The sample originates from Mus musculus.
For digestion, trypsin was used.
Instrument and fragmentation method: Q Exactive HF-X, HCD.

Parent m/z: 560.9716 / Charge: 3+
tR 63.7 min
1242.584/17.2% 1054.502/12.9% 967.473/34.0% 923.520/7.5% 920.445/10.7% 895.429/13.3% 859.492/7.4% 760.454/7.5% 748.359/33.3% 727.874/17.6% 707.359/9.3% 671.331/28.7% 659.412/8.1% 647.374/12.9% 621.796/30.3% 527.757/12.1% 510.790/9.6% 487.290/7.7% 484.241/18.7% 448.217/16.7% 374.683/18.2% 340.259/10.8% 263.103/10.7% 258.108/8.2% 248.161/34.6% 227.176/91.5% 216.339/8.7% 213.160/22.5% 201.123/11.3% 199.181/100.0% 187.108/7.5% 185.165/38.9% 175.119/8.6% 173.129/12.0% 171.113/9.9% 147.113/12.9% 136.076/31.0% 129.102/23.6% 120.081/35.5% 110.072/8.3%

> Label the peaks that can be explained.
147.11 y(1) +K; 248.16 y(2) +T; 707.36 y(6); 967.47 y(8) +PY; 484.24 y(8)^2; 1054.50 y(9) +S; 527.76 y(9)^2; 1242.58 y(11) +ST; 621.80 y(11)^2; 671.33 y(12)^2 +V; 727.87 y(13)^2 +I; 227.18 b(2) +LL; 340.26 b(3) +I; 129.10 y(1)-H2O; 199.18 a(2); 185.17 internal IV-CO; 187.11 internal VS; 213.16 internal IV; 136.08 imm Y

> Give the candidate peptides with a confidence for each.
LLIVSTSPYSEKDTK
ID confidence: 0.99